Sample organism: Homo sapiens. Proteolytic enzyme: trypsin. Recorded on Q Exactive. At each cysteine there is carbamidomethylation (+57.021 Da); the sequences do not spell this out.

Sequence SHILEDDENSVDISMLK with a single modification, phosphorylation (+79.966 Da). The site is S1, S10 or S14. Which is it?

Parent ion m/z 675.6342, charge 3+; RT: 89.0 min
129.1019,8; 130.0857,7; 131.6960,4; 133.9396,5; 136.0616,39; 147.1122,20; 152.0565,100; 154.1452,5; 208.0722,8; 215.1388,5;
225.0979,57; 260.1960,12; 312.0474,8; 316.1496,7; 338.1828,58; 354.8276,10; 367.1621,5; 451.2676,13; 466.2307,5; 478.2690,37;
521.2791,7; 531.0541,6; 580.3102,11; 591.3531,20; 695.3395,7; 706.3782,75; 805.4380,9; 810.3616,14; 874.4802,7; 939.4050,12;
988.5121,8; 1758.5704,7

The site is S10: SHILEDDENS(ph)VDISMLK. Ion(s) y4 at 478.2690, y5 at 591.3531 and y6 at 706.3782: match for S10, no match for S14. With the modification on S10 there is a fit to b2 at 225.0979, b3 at 338.1828 and b7 at 810.3616; with it on S1 there is not.

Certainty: 99%
Fragment annotation: 706.3782 y6; 338.1828 b3; 225.0979 b2; 478.2690 y4; 591.3531 y5; 147.1122 y1; 810.3616 b7; 451.2676 b4; 260.1960 y2; 939.4050 b8; 580.3102 b5; 805.4380 y7; 129.1019 y1-H2O; 988.5121 y9-H3PO4; 695.3395 b6; 316.1496 internal DIS; 874.4802 y8-H3PO4; 130.0857 y1-NH3